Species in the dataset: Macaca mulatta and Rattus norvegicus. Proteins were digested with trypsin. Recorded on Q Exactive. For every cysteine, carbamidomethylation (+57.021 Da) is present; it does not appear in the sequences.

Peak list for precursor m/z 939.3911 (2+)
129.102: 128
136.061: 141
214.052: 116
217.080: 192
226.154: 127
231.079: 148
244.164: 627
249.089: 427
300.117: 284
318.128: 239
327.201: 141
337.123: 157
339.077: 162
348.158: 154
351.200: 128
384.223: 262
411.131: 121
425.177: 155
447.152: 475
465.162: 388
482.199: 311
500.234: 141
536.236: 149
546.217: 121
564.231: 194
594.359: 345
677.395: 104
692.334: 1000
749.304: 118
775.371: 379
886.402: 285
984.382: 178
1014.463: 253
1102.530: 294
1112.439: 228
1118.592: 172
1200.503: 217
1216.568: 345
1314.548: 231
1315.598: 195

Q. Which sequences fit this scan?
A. SETM[Oxidation]VNAQQT[Phospho]PLGT[Phospho]PK, 0.99

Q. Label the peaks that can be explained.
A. 129.102 [y(1)-H2O+]; 217.080 [b(2)+]; 226.154 [y(2)-H2O+]; 231.079 [internal TM[Oxidation]-H2O]; 244.164 [y(2)+]; 249.089 [internal TM[Oxidation]]; 300.117 [b(3)-H2O+]; 318.128 [b(3)+]; 327.201 [y(3)-H3PO4+]; 348.158 [internal TM[Oxidation]V]; 384.223 [y(4)-H3PO4+]; 425.177 [y(3)+]; 447.152 [b(4)-H2O+]; 465.162 [b(4)+]; 482.199 [y(4)+]; 500.234 [b(5)-CH4SO+]; 536.236 [a(5)+]; 546.217 [b(5)-H2O+]; 564.231 [b(5)+]; 594.359 [y(6)-H3PO4+]; 692.334 [y(6)+]; 749.304 [b(7)+]; 775.371 [y(7)-H3PO4+]; 984.382 [y(8)-NH3+]; 1102.530 [y(10)-H3PO4+]; 1112.439 [y(9)-NH3+]; 1200.503 [y(10)+]; 1216.568 [y(11)-H3PO4+]; 1314.548 [y(11)+]

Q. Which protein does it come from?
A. Paralemmin-1 (Palm, Q920Q0, Rattus norvegicus), residues 132 to 147.

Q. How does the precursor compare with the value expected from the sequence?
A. Expected m/z 939.3912; deviation -0.1 ppm.

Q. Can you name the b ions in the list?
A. b2, b3, b4, b5 and b7.